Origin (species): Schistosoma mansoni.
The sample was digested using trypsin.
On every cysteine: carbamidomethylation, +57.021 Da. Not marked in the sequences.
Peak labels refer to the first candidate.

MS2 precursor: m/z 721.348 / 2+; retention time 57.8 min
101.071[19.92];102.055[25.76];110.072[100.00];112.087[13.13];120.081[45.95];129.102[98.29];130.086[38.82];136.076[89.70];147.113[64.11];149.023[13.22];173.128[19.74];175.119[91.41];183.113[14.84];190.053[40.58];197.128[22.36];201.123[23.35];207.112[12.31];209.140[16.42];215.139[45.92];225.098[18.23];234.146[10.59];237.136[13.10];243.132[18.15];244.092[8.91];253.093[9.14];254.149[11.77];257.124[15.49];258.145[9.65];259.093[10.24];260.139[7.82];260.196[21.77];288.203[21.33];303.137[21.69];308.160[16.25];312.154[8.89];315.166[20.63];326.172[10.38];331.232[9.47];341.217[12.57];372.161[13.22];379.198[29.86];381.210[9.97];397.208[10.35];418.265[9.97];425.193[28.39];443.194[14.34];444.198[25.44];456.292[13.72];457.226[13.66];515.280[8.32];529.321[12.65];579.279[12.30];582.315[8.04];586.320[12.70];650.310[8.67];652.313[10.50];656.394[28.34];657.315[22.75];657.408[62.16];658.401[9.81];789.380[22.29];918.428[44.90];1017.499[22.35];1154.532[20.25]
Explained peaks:
y1+ 175.12
y5+ 652.31
y6+ 789.38
y7+ 918.43
y8+ 1017.50
y9+ 1154.53
b3+ 425.19
a2+ 260.14
immonium E 102.06
immonium H 110.07
immonium R-NH3 112.09
immonium F 120.08
Suggested sequence: TWHVEHFVCAR
Chance of being right: 0.90
Other candidates: none
PTMs: only the fixed ones | Calculated monoisotopic mass: 1440.6721 Da | Explained intensity: 28% | Cleavages seen: 6 of 10 | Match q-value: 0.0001 | Source protein: LIM domain-containing protein (A0A3Q0KRT5) | Residues: 242-252 | Taxon: Schistosoma mansoni | Order taken from the database: T1-W2, F7-A10